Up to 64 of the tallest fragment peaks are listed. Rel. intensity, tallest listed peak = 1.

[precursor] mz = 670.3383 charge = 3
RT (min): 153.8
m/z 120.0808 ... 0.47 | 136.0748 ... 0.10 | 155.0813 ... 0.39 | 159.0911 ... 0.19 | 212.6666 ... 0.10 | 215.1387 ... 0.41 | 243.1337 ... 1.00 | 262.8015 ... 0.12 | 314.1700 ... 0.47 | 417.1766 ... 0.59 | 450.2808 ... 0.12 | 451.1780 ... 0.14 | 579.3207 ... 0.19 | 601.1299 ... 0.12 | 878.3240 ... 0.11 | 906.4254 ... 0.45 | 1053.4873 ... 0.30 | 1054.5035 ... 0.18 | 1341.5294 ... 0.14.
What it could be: {"LEAIPGFDIFPDDEKFR": 0.90}
Modifications: none | Theoretical neutral mass: 2007.9942 Da | Error: -0.6 ppm | Matched intensity: 78% | Cleavages seen: 6 of 16 | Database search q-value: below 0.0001 | Protein match: Thymidine phosphorylase (deoA, B4EWA3) | Location: 127-143 | Order taken from the database: L1-E2, I4-I9, P11-D13, K15-R17
Fragment assignments: 120.08: imm(F), 155.08: internal PG, 215.14: a2, 243.13: b2, 314.17: b3, 417.18: internal PGFD, 450.28: y3, 579.32: y4, 906.43: y7, 1053.49: y8

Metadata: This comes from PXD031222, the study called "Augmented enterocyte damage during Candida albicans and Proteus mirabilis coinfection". Organisms in this study: Candida albicans and Proteus mirabilis HI4320. Sample conditions: strain: HI4320; medium: KBM cell culture medium; treatment: none (unconditioned medium); time: 5 h. The peptides result from digestion with trypsin. Instrument of acquisition: Q Exactive HF.